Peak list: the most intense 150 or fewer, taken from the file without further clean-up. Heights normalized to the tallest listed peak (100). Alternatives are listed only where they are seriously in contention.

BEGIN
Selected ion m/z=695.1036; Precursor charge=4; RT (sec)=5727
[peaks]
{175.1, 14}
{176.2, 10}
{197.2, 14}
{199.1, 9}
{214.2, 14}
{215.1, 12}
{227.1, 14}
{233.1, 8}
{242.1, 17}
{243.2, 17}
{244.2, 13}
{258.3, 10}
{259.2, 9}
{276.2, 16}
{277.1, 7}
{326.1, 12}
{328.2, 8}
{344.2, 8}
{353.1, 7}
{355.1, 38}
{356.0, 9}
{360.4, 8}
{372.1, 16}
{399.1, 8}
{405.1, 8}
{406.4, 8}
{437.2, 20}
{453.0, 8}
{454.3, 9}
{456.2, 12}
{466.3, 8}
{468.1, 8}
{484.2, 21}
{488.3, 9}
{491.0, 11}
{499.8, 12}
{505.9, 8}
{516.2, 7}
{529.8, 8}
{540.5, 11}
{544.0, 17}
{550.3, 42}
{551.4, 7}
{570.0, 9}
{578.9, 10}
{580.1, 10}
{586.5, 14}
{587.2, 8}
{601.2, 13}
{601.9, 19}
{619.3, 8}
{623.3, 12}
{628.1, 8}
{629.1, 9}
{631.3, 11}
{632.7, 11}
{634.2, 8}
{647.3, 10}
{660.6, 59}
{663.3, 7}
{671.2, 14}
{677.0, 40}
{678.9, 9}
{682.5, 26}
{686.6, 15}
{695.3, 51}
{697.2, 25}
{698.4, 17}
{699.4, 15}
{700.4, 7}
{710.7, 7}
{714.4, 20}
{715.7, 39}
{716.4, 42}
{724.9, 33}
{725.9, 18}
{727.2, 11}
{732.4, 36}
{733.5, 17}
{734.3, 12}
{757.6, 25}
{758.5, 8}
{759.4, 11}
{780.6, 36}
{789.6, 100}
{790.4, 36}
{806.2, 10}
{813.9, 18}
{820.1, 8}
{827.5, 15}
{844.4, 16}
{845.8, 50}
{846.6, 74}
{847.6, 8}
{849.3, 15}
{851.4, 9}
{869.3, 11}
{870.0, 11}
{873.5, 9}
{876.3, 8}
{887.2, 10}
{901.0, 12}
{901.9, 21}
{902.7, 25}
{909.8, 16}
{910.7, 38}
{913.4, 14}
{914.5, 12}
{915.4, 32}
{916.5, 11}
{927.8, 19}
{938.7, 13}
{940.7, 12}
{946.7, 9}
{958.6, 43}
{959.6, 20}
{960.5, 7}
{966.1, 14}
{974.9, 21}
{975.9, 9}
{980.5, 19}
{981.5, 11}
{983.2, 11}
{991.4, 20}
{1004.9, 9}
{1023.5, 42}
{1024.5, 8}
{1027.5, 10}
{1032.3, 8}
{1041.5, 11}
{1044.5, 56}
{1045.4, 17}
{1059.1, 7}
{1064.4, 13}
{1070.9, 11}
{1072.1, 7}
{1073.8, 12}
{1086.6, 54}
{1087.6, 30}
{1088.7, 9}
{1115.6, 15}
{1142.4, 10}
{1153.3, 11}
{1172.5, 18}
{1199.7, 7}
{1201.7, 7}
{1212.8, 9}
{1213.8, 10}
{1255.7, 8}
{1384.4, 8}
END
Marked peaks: 175.1 y1+, 437.2 y3+, 550.3 y4+, 697.2 y5+, 844.4 y6+, 915.4 y7+, 1044.5 y8+, 1172.5 y9+, 660.6 y10++, 724.9 y11++, 789.6 y12++, 1073.8 y17++, 242.1 b2+, 355.1 b3+, 484.2 b4+, 631.3 b5+, 732.4 b6+, 958.6 b8+, 1086.6 b9+, 544.0 b9++, 1199.7 b10+, 466.3 b4-H2O+, 714.4 b6-H2O+, 214.2 a2+, 845.8 y13++ or y20+++, 356.0 b3+ M+1, 551.4 y4+ M+1, 733.5 b6+ M+1, 916.5 y7+ M+1, 959.6 b8+ M+1, 1045.4 y8+ M+1, 1087.6 b9+ M+1
What it could be:
1) IKIEFTPEQIEEFKEAFM(ox)LFDR via the M+1 peak | 0.85
Mods: oxidation on M18
Formula: C129H194N28O38S
Monoisotopic mass: 2775.3830 Da
Intensity explained: 35%
Bonds covered: 18 of 21
Observed mass: 2776.385 Da (M+1 peak)

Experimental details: Sample source (organism): Homo sapiens. Sample conditions: material: skeletal muscle biopsy; clinical group: healthy (no neuromuscular disorder); extract: whole tissue protein lysate, tryptic digest. The digest was prepared with trypsin. MS/MS on Orbitrap Fusion Lumos, fragmentation by HCD. Fragments were measured at unit resolution, so match them within 0.5 m/z.